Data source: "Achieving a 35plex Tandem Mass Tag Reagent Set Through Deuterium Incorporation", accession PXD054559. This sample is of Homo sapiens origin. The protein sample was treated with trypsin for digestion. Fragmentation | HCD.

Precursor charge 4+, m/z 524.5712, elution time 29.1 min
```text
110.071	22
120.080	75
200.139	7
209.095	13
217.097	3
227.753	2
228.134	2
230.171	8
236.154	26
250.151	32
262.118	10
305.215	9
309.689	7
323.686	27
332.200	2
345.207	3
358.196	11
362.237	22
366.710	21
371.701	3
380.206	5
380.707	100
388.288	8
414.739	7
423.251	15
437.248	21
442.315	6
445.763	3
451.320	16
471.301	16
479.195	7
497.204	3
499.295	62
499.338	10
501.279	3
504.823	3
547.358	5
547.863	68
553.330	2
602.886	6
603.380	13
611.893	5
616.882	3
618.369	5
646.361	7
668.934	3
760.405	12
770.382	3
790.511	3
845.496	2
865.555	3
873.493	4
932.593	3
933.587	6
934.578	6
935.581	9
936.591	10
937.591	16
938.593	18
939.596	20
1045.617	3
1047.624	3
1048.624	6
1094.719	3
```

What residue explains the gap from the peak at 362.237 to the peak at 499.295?
The gap equals 137.058 and corresponds to histidine (H), which has a residue mass of 137.059.

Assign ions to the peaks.
y1 +K[+304.2071] = 451.320, y2²⁺ +K[+304.2071] = 442.315, y3²⁺ +N = 499.338, y4 +P = 1094.719, y4²⁺ = 547.863, y5²⁺ +Q = 611.893, b1 +[+304.2071]-G = 362.237, b2 +H = 499.295, b2²⁺ = 250.151, b3 +F = 646.361, b3²⁺ = 323.686, b4 +N = 760.405, b4²⁺ = 380.707, b5 +I = 873.493, b5²⁺ = 437.248, b6²⁺ +Q = 501.279, y5-NH3²⁺ = 603.380, b4-H2O²⁺ = 371.701, a2 = 471.301, a3 = 618.369, a5 = 845.496, int. NI-CO = 200.139, int. NI = 228.134, int. FN = 262.118, Imm-H = 110.071, Imm-F = 120.080, whole tag = 305.215

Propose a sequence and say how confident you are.
[+304.2071]-GHFNIQPNK[+304.2071]K[+304.2071], probability 99%

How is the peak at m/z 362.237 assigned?
At m/z 362.237 the ion is b1, which denotes the first residue (G), charge 1+.

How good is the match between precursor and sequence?
The error is +1.8 ppm relative to the theoretical m/z of 524.5703.